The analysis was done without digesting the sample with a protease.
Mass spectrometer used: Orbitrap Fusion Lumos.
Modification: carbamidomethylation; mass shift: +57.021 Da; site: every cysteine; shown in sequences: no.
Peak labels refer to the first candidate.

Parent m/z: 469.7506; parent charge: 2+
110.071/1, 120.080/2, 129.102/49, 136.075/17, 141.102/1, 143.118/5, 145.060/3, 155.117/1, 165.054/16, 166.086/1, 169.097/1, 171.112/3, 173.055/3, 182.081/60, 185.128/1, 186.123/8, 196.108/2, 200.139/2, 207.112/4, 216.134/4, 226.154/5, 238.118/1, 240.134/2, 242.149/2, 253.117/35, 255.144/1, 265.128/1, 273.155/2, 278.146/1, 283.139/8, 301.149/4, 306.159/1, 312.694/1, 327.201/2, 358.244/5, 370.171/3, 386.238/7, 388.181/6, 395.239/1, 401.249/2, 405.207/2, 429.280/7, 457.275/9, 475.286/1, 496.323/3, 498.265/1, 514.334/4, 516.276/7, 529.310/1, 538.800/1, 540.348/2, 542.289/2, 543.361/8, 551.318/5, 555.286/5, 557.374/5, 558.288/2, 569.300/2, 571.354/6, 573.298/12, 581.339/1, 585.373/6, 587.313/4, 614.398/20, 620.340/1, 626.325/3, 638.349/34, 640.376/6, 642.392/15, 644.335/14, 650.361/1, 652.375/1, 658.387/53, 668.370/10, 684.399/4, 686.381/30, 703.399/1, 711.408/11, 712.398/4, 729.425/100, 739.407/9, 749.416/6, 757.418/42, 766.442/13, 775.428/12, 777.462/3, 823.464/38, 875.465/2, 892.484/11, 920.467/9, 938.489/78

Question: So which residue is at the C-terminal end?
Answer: Tyrosine (Y)

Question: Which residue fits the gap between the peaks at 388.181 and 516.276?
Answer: It works out to 128.095, which fits lysine (K) (residue mass 128.095).

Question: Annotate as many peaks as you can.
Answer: 729.425 is a(8) | 938.489 is prec | 182.081 is y(1) | 658.387 is a(7) | 757.418 is b(8) | 823.464 is y(8) | 253.117 is y(2) | 638.349 is y(6) | 686.381 is b(7) | 136.075 is imm Y | 766.442 is y(7) | 573.298 is b(6) | 668.370 is b(7)-H2O | 739.407 is b(8)-H2O | 283.139 is b(3)-H2O | 516.276 is b(5) | 386.238 is int. SKGI | 388.181 is b(4) | 749.416 is y(7)-NH3 | 555.286 is b(6)-H2O | 551.318 is y(5) | 301.149 is b(3) | 145.060 is a(2) | 370.171 is b(4)-H2O | 173.055 is b(2) | 242.149 is int. GIA | 273.155 is a(3) | 401.249 is int. GKSK | 620.340 is y(6)-H2O | 278.146 is b(6)-H2O++ | 498.265 is b(5)-H2O

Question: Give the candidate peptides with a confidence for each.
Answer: DGKSKGIAY [99%]

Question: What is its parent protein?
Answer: Nucleolin (NCL, P19338, Homo sapiens), residues 425 to 433.

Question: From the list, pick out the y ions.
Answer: y1, y2, y5, y6, y7 and y8.

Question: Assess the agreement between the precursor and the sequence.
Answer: Calculated m/z: 469.7507; error: -0.3 ppm.